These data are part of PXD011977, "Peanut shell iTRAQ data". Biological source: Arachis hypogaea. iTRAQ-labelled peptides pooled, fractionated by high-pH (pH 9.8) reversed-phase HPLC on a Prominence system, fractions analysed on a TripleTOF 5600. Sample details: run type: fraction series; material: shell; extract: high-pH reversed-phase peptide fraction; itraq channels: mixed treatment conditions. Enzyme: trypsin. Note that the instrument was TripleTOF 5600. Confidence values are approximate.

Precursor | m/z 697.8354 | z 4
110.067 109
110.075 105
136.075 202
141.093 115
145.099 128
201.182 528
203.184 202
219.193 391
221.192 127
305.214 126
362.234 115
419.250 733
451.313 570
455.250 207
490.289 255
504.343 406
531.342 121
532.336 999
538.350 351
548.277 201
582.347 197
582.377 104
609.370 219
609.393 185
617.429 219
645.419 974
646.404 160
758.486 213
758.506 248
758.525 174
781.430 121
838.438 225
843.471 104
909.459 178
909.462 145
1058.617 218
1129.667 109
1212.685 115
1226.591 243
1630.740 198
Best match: [iTRAQ8plex]-GQPGHGAWMYDGSAMENLMK[iTRAQ8plex] (high)
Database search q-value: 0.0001
Matched peaks:
110.067 109 H immonium
110.075 105 none
136.075 202 Y immonium
141.093 115 none
145.099 128 none
201.182 528 none
203.184 202 none
219.193 391 none
221.192 127 none
305.214 126 none
362.234 115 b(1)
419.250 733 none
451.313 570 y(1)
455.250 207 b(7)(2+)
490.289 255 b(2)
504.343 406 none
531.342 121 none
532.336 999 none
538.350 351 none
548.277 201 b(8)(2+)
582.347 197 y(2)
582.377 104 none
609.370 219 none
609.393 185 none
617.429 219 none
645.419 974 none
646.404 160 none
758.486 213 none
758.506 248 none
758.525 174 none
781.430 121 b(5)
838.438 225 b(6)
843.471 104 none
909.459 178 none
909.462 145 b(7)
1058.617 218 none
1129.667 109 none
1212.685 115 none
1226.591 243 b(9)
1630.740 198 b(13)-H2O